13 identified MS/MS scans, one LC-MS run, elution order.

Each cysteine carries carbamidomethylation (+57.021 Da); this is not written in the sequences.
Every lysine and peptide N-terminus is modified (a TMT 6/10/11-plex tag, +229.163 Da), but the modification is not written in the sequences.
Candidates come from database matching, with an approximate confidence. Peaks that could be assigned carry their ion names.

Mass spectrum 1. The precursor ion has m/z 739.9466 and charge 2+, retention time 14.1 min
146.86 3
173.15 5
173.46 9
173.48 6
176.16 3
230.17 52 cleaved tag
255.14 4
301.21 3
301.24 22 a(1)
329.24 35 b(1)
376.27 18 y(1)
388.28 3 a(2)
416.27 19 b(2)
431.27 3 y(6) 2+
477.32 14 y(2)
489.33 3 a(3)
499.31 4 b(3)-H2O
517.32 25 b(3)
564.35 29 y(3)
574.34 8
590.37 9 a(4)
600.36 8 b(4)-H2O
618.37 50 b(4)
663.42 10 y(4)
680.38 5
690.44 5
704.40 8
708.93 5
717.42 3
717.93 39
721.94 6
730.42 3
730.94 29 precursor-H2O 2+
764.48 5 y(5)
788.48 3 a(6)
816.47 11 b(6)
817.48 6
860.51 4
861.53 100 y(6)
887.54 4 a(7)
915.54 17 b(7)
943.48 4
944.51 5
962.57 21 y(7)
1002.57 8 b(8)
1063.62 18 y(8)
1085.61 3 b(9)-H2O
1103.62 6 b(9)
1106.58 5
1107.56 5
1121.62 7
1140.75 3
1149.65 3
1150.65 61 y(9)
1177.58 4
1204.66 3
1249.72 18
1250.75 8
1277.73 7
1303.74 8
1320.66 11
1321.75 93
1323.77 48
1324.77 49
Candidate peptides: {"VSTTPTVSTK": 0.99}
Calculated mass: 1477.8758 Da; Cleavages seen: 9 of 9; Source protein: Uncharacterized protein (CHLRE_07g321400v5, A0A2K3DJ22); Order not shown by the fragments: none

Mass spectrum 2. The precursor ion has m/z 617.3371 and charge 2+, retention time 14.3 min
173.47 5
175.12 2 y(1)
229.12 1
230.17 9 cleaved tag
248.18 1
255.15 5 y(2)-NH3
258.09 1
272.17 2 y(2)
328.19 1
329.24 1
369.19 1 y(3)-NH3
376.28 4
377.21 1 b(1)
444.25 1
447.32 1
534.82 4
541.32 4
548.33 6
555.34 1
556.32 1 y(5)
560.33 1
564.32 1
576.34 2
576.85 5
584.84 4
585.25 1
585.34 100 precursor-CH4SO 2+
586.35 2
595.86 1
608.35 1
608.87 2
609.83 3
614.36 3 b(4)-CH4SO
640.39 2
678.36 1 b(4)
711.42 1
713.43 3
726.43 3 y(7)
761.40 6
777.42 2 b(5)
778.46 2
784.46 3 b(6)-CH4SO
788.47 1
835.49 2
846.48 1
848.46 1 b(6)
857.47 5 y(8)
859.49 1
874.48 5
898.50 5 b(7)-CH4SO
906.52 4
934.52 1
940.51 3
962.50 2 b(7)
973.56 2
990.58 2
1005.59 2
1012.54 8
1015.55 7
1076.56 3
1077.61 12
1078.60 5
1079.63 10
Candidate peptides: {"M[Oxidation]MGIVANPR": 0.90}
Calculated mass: 1232.6572 Da; Cleavages seen: 7 of 8; Order not shown by the fragments: G3-I4

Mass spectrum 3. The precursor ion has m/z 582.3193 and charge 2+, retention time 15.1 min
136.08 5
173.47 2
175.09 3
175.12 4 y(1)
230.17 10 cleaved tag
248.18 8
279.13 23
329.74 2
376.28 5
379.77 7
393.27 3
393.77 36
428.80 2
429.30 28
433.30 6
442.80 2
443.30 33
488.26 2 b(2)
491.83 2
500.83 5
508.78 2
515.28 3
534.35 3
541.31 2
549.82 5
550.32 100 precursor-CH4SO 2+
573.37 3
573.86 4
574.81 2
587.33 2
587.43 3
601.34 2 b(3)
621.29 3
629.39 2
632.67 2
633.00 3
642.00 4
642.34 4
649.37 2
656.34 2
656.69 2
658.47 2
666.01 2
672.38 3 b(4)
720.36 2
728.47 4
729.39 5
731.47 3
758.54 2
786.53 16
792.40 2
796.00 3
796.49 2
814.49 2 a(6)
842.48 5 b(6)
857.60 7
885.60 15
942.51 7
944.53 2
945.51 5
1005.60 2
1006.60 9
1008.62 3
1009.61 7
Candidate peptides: {"EELAGLM[Oxidation]R": 0.90}
Calculated mass: 1162.6219 Da; Cleavages seen: 5 of 7; Source protein: 60S ribosomal protein L36 (CHLRE_12g484050v5, A8JHU2); Order not shown by the fragments: E1-E2, G5-L6

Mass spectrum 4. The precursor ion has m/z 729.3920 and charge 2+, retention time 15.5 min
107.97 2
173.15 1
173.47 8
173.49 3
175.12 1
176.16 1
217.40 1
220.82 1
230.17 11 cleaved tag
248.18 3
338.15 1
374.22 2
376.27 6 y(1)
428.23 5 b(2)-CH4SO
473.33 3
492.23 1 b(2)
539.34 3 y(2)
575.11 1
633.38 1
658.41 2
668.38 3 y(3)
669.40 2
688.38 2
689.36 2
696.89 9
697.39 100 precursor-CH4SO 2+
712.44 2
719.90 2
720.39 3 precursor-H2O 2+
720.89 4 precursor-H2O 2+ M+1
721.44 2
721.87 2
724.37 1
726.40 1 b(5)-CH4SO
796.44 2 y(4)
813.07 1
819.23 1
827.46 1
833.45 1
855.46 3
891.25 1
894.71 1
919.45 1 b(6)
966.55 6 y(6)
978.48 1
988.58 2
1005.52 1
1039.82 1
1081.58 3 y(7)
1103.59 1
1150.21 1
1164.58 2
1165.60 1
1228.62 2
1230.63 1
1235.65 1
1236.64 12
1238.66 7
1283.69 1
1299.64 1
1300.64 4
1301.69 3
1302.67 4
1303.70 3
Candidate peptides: {"M[Oxidation]DGLQEYK": 0.90}
Calculated mass: 1456.7638 Da; Cleavages seen: 6 of 7; Source protein: DNA-directed RNA polymerase subunit (rpoC1, A0A218N8D6); Order not shown by the fragments: G3-L4

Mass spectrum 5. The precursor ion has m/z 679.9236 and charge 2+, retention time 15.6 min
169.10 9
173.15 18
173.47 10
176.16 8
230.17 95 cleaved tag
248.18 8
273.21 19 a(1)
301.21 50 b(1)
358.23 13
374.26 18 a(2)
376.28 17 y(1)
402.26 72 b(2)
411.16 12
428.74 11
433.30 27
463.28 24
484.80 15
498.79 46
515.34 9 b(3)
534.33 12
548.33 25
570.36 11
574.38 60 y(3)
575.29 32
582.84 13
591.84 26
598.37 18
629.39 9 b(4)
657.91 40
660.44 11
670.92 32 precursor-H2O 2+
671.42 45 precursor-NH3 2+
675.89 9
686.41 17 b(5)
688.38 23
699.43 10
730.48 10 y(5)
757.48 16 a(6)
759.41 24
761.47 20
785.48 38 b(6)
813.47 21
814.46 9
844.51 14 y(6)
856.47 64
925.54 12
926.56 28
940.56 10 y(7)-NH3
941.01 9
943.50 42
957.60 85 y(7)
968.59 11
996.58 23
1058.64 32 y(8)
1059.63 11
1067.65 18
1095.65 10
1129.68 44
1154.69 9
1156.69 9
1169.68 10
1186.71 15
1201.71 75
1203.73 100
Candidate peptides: {"ATINGVPTK": 0.99}
Calculated mass: 1357.8335 Da; Cleavages seen: 7 of 8; Order not shown by the fragments: P7-T8

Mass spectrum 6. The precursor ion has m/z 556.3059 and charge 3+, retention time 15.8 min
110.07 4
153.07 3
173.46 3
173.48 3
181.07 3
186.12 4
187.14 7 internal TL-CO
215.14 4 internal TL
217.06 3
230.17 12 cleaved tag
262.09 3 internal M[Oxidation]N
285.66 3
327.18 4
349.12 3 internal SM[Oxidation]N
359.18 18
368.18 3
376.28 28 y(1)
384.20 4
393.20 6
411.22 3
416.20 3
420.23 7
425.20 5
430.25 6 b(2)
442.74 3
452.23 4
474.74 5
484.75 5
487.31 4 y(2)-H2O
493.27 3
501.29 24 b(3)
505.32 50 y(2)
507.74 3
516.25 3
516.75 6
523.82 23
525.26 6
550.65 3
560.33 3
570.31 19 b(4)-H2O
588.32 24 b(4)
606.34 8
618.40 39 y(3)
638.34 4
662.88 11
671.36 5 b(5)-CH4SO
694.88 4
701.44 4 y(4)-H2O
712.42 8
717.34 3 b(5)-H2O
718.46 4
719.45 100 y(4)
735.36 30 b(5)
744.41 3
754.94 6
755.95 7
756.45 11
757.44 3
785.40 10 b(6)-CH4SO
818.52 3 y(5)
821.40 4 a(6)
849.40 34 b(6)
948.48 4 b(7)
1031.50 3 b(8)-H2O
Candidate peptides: {"EAASM[Oxidation]NVTLEK": 0.99}
Calculated mass: 1665.9013 Da; Cleavages seen: 9 of 10; Source protein: BAR domain-containing protein (CHLRE_09g392500v5, A8IZS7); Order not shown by the fragments: E1-A2

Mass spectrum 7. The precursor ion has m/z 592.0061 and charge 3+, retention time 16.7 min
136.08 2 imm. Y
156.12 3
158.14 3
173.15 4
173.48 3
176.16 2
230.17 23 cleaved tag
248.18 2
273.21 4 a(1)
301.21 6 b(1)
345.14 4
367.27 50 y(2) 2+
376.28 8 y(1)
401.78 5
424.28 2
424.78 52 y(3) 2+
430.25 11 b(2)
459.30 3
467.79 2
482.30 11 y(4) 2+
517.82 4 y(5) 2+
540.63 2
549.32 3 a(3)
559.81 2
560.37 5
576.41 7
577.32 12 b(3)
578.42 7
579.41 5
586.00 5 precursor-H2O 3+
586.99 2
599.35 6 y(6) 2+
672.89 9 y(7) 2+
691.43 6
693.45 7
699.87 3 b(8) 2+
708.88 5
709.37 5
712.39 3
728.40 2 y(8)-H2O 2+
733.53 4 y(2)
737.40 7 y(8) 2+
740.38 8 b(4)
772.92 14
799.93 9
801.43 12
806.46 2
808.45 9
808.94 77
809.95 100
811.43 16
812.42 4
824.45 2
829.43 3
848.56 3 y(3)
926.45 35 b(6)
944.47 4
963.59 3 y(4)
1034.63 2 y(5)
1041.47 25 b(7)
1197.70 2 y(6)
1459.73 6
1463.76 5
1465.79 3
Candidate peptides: {"AEFYADDKK": 0.99}
Calculated mass: 1772.9917 Da; Cleavages seen: 8 of 8; Order not shown by the fragments: none

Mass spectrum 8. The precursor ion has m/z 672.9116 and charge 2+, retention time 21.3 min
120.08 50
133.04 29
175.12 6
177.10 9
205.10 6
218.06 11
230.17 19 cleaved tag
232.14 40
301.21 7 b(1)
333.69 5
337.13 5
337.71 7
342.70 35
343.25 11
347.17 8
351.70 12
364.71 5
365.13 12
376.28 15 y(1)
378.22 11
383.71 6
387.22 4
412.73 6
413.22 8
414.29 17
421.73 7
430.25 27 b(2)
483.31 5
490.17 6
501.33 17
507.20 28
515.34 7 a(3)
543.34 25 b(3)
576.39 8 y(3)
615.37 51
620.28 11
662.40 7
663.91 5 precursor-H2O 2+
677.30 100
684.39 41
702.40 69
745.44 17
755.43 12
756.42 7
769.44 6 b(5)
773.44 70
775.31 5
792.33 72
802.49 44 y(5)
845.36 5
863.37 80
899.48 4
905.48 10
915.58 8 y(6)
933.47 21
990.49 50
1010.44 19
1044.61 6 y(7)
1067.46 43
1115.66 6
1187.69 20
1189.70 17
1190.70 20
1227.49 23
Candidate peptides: {"AELPESLK": 0.90}
Calculated mass: 1343.8066 Da; Cleavages seen: 5 of 7; Order not shown by the fragments: P4-E5, S6-L7

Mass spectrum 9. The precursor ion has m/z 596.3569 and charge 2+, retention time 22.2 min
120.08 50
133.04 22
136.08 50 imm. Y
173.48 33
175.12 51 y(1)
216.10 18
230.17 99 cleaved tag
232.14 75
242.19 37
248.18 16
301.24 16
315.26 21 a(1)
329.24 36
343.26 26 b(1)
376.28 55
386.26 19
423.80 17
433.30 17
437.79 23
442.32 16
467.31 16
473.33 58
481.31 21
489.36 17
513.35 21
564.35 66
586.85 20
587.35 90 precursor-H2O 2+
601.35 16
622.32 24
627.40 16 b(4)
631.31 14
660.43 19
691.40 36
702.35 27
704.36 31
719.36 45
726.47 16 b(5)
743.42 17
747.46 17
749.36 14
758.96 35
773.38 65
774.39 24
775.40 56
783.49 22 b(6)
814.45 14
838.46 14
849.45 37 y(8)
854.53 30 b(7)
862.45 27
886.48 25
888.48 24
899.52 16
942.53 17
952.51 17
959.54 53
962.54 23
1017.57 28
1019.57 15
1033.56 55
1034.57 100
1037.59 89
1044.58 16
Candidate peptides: {"LNLGVGAYR": 0.99}
Calculated mass: 1190.6974 Da; Cleavages seen: 6 of 8; Order not shown by the fragments: N2-G4

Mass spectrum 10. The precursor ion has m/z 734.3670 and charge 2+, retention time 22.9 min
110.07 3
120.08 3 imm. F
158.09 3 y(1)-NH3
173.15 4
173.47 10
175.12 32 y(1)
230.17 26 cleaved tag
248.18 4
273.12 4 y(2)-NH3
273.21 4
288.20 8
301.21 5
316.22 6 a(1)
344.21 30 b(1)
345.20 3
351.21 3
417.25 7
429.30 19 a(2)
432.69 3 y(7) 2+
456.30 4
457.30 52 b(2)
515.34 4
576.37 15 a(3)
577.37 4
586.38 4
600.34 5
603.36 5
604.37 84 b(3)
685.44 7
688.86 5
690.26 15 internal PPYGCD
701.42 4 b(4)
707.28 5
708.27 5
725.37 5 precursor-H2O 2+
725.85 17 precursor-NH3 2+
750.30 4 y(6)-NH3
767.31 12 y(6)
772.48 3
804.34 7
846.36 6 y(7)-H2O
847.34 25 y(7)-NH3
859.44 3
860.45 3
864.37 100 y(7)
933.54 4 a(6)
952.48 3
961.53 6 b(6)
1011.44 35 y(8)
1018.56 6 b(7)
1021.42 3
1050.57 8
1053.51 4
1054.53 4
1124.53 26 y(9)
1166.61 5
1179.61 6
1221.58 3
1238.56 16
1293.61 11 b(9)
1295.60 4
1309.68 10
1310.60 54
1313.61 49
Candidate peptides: {"NLFPPYGCDR": 0.99}
Calculated mass: 1466.7179 Da; Cleavages seen: 7 of 9; Source protein: Pherophorin domain-containing protein (CHLRE_17g696700v5, A0A2K3CNM5); Order not shown by the fragments: P5-Y6, C8-D9

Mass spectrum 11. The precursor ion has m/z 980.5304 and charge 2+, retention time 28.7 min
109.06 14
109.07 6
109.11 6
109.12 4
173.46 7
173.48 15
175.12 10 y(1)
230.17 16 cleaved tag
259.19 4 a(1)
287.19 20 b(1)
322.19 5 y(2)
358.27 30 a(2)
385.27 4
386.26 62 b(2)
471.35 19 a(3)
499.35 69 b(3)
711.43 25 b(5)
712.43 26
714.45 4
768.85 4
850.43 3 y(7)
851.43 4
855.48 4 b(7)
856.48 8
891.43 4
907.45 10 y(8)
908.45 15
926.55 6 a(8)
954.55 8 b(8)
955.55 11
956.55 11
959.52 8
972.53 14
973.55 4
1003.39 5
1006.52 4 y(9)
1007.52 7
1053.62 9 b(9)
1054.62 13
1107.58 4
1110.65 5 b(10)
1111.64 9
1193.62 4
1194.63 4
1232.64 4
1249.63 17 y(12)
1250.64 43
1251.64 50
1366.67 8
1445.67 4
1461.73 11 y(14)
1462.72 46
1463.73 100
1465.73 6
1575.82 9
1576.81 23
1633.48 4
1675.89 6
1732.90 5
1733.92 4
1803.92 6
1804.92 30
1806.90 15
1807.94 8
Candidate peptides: {"GVLPDGSVVGPCTAVFR": 0.99}
Calculated mass: 1959.0451 Da; Cleavages seen: 10 of 16; Source protein: Kazal-like domain-containing protein (CHLRE_14g632450v5, A0A2K3CYT0); Order not shown by the fragments: P4-D5, G6-S7, P11-V15

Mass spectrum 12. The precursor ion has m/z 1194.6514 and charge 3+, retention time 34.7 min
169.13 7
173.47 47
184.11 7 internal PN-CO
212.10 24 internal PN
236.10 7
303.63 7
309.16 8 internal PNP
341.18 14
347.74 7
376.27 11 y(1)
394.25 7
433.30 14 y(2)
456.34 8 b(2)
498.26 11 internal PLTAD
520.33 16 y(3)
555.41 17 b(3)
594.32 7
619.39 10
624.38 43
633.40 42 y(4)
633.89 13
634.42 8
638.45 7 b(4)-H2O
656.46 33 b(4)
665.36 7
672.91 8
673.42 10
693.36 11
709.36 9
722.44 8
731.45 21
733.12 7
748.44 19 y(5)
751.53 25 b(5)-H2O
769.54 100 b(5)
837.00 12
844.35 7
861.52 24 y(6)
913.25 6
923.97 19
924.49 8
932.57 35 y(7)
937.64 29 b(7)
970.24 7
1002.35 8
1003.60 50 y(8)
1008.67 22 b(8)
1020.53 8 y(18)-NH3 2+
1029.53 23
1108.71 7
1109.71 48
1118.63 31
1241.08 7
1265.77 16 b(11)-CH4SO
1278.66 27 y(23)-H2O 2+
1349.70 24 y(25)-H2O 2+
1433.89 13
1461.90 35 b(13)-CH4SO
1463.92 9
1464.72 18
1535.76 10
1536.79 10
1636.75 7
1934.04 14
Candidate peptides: {"LLVTLPAAM[Oxidation]SSPVPNPLTADACNAALDLSGK": 0.90}
Calculated mass: 3580.9250 Da; Cleavages seen: 14 of 30; Order not shown by the fragments: L1-L2, P6-A7, M9-N23

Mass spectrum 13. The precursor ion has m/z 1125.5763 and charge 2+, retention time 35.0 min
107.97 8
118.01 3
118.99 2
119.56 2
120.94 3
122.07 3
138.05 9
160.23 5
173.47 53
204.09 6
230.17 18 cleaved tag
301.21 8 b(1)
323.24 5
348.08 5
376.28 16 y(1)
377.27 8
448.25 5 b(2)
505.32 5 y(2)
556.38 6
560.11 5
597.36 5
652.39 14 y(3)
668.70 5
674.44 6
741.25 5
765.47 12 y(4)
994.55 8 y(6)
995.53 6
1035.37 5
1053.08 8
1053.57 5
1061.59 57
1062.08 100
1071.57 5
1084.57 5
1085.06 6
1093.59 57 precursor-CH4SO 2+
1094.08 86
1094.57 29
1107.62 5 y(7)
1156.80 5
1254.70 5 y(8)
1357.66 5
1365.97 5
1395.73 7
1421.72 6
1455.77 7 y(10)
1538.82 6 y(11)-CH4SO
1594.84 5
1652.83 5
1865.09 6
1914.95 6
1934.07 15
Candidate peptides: {"AM[Oxidation]SIM[Oxidation]NSFINDIFEK": 0.90}
Calculated mass: 2249.1478 Da; Cleavages seen: 10 of 14; Order not shown by the fragments: S3-M5, N6-S7, N10-D11

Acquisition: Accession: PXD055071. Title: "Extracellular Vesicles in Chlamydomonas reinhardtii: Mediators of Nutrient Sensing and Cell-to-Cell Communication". Species: Chlamydomonas reinhardtii. Recorded for this sample: material: extracellular vesicles from culture medium. The protease used was trypsin. For these measurements the instrument was Orbitrap Fusion and fragmentation was done by HCD.